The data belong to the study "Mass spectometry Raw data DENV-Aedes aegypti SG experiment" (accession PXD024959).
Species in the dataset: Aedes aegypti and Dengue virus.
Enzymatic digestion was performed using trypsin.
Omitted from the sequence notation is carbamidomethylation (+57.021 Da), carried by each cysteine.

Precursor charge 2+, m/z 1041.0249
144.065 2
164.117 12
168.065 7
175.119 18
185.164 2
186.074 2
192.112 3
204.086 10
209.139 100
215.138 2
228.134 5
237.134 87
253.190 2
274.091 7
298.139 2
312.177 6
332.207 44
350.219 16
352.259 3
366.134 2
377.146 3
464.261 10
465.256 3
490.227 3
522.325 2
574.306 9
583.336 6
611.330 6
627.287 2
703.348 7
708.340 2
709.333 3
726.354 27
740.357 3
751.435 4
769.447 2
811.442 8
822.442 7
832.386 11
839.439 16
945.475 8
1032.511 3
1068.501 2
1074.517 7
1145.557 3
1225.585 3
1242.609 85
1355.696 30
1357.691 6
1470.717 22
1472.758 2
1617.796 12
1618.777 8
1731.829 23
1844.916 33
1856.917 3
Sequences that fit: {"HVINFDLPAEIEEYVHR": "high"}
Chemical formula: C95H141N25O28
Error: -1.2 ppm
Explained intensity: 86%
Backbone bonds with an ion: 14 of 16
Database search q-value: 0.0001
Annotated peaks: 175.119 = y1, 209.139 = a2, 228.134 = internal IN, 237.134 = b2, 298.139 = internal PAE, 312.177 = y2, 332.207 = b3-18, 350.219 = b3, 377.146 = internal NFD, 464.261 = b4, 490.227 = internal INFD, 574.306 = y4, 583.336 = a5, 611.330 = b5, 703.348 = y5, 708.340 = b6-18, 709.333 = b6-17, 726.354 = b6, 811.442 = a7, 832.386 = y6, 839.439 = b7, 945.475 = y7, 1032.511 = precursor-17^2, 1074.517 = y8, 1145.557 = y9, 1225.585 = y10-17, 1242.609 = y10, 1355.696 = y11, 1470.717 = y12, 1617.796 = y13, 1731.829 = y14, 1844.916 = y15